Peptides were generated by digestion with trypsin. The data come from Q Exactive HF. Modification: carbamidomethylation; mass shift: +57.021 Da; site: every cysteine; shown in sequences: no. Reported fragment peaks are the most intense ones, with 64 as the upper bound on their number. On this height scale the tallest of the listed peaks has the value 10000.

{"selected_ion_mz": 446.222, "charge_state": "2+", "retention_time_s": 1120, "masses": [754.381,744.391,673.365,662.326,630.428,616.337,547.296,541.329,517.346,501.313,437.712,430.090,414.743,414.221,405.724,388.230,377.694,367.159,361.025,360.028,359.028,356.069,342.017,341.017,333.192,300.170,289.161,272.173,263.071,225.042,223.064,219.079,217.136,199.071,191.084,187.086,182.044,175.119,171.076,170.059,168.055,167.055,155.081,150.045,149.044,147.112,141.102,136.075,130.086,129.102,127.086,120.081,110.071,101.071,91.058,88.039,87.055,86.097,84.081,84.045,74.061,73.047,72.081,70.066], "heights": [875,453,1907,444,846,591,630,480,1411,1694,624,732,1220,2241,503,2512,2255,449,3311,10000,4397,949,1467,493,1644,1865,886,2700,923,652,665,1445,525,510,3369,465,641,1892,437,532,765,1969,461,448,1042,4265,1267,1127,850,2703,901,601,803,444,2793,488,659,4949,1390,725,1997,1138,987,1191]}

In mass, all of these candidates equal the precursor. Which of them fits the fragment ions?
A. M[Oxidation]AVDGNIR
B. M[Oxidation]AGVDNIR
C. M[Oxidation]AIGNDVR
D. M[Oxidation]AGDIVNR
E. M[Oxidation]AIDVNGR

D

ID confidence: 99%
Annotated peaks:
72.081: V immonium
86.097: L/I immonium
87.055: N immonium
88.039: D immonium
155.081: b2-CH4SO
175.119: y1
191.084: a2
219.079: b2
289.161: y2
388.230: y3
414.221: precursor-CH4SO++
437.712: precursor-NH3++
501.313: y4
616.337: y5
673.365: y6
744.391: y7